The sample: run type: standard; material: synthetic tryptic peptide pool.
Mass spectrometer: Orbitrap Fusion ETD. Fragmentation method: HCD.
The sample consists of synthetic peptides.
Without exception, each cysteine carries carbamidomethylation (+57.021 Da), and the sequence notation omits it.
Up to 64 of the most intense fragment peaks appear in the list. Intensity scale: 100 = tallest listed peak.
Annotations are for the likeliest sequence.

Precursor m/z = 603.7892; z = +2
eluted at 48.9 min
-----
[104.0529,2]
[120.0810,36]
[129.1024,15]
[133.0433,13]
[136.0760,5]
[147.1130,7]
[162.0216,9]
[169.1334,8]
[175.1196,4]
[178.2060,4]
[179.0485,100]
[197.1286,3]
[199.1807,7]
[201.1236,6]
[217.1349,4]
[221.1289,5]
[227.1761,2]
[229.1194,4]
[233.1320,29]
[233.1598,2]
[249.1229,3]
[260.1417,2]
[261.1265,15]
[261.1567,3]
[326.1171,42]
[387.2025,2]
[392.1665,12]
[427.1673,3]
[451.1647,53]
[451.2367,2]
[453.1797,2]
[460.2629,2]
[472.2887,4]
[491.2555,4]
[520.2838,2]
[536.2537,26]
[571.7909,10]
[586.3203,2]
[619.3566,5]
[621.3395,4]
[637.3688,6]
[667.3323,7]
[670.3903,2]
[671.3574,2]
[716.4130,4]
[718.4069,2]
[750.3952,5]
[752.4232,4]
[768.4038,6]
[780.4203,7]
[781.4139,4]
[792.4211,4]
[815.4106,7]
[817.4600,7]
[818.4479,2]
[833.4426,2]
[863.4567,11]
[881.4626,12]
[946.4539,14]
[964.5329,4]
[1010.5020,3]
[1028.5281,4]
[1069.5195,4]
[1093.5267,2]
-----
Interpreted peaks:
* 179.0485 = y1 +C
* 326.1171 = y2 +F
* 427.1673 = y3 +T
* 815.4106 = y6 +KFL
* 946.4539 = y7 +M
* 261.1265 = b2 +M(+15.99)L
* 392.1665 = b3 +M
* 667.3323 = b5 +KF
* 780.4203 = b6 +L
* 881.4626 = b7 +T
* 1028.5281 = b8 +F
* 197.1286 = b2-CH4SO
* 716.4130 = b6-CH4SO
* 817.4600 = b7-CH4SO
* 863.4567 = b7-H2O
* 964.5329 = b8-CH4SO
* 233.1320 = a2
* 752.4232 = a6
* 571.7909 = precursor-CH4SO^2
* 221.1289 = int. TF-CO
* 249.1229 = int. TF
* 260.1417 = int. MK
* 261.1567 = int. FL
* 104.0529 = Imm-M
* 120.0810 = Imm-F
* 133.0433 = Imm-C(cam)
* 781.4139 = b6 iso1
Possible identities:
* M(+15.99)LMKFLTFC - confident
Mods: oxidation on M1 | Theoretical neutral mass: 1205.5647 Da | Matched intensity: 62% | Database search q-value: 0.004